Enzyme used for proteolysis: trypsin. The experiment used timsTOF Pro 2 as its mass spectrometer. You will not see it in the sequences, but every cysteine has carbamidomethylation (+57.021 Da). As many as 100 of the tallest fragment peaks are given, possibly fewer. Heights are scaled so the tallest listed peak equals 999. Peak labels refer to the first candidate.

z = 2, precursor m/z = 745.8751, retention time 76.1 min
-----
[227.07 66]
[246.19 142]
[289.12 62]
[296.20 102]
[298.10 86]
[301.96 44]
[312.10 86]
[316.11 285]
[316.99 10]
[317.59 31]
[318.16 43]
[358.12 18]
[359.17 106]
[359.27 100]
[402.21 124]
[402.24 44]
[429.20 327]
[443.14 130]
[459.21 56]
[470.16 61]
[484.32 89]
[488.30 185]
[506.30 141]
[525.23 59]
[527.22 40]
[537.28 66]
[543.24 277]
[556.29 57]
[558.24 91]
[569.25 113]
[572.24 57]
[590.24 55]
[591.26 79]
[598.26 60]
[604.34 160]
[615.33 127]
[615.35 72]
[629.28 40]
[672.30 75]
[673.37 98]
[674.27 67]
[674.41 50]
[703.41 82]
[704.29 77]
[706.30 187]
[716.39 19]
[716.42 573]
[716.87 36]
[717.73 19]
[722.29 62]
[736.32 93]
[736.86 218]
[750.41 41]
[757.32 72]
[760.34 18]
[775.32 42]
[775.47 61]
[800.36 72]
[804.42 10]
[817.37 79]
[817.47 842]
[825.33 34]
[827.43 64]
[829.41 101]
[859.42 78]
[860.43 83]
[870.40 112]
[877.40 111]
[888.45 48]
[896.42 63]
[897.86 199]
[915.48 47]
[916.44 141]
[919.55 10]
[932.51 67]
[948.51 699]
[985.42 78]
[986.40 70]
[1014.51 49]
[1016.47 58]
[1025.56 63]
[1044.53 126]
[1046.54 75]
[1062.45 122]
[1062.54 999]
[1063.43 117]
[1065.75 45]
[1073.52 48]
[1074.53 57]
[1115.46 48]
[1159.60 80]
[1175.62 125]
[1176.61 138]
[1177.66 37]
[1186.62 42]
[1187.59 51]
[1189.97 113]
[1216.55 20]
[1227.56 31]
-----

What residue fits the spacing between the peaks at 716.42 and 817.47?
Observed difference: 101.05. Matching residue: threonine (T). Residue mass: 101.05.

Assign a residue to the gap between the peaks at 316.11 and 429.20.
Gap of 113.09 observed, consistent with residue mass 113.08 for leucine or isoleucine (L/I).

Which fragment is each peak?
| m/z | ion |
|---|---|
| 359.27 | y3 |
| 488.30 | y4 |
| 716.42 | y6 |
| 817.47 | y7 |
| 948.51 | y8 |
| 1062.54 | y9 |
| 1175.62 | y10 |
| 316.11 | b3 |
| 429.20 | b4 |
| 543.24 | b5 |
| 674.27 | b6 |
| 775.32 | b7 |
| 1044.53 | y9-H2O |
| 615.33 | y11-NH3 2+ |
| 298.10 | b3-H2O |
| 525.23 | b5-H2O |
| 757.32 | b7-H2O |
| 870.40 | b8-H2O |
| 985.42 | b9-H2O |
| 986.40 | b9-NH3 |
| 1115.46 | b10-NH3 |
| 1227.56 | b11-H2O |
| 736.86 | precursor-H2O 2+ |
| 359.17 | int(LNM) |
| 1176.61 | y10 iso1 |

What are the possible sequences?
(ac)-SDALNMTLDEIVK (prob. 0.99)